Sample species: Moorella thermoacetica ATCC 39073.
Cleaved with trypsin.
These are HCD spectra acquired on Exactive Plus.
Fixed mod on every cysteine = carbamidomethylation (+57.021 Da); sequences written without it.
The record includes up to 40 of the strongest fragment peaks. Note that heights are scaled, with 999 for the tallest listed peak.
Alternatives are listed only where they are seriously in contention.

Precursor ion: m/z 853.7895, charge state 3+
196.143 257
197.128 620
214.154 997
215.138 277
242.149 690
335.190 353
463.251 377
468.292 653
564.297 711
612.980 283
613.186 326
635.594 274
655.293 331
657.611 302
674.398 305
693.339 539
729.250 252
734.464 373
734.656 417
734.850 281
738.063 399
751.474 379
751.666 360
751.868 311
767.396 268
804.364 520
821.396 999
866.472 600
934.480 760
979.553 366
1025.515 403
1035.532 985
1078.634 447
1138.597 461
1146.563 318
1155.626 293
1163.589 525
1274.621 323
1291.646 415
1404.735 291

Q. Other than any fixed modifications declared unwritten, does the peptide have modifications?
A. No modification to report.

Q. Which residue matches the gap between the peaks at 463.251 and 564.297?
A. A gap of 101.046 fits threonine (T), residue mass 101.048.

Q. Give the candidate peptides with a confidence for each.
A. QLTEAELKEIIQQTIQETGATSK 99%

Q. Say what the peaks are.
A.
y_3: 335.190
y_5: 463.251
y_6: 564.297
y_7: 693.339
y_8: 821.396
y_9: 934.480
y_10: 1035.532
y_11: 1163.589
y_12: 1291.646
y_13: 1404.735
b_2: 242.149
b_10: 1155.626
y_8-NH3: 804.364
y_11-NH3: 1146.563
y_12-NH3: 1274.621
b_6-NH3: 655.293
b_7-H2O: 767.396
b_9-NH3: 1025.515
b_10-NH3: 1138.597
a_2: 214.154
int(LT-H2O): 197.128
int(LT): 215.138

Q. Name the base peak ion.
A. Identity of m/z 821.396: y_8 - the last 8 residues (QETGATSK), charge 1+.

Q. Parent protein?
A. GatB/Yqey (Moth_1214, Q2RJ61), residues 95 to 117.

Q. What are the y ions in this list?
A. y3, y5, y6, y7, y8, y9, y10, y11, y12 and y13.

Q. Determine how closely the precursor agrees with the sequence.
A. The computed m/z is 853.7886; the error is therefore +1.1 ppm.